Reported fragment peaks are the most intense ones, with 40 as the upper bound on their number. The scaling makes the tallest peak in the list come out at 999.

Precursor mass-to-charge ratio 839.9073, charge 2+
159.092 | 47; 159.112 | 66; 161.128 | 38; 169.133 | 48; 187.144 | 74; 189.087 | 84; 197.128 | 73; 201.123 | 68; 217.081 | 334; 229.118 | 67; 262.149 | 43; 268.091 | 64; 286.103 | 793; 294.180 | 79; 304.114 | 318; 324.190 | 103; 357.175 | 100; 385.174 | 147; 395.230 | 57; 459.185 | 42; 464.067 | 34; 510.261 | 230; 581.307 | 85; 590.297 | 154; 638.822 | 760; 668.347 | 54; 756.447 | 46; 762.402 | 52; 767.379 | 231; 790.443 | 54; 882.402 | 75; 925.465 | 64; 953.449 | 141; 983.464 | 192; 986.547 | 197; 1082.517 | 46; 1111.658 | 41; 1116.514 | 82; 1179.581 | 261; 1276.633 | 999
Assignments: none
Sequence: unidentified

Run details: Origin (species): Homo sapiens. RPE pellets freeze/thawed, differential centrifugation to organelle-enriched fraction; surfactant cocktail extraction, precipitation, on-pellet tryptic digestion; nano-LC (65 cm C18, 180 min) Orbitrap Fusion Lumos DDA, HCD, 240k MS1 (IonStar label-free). Sample conditions: material: retinal pigment epithelium, organelle-enriched fraction; clinical group: no AMD (Minnesota Grading System stage 1). Peptides were produced with trypsin as the protease. Data were collected on Orbitrap Fusion Lumos.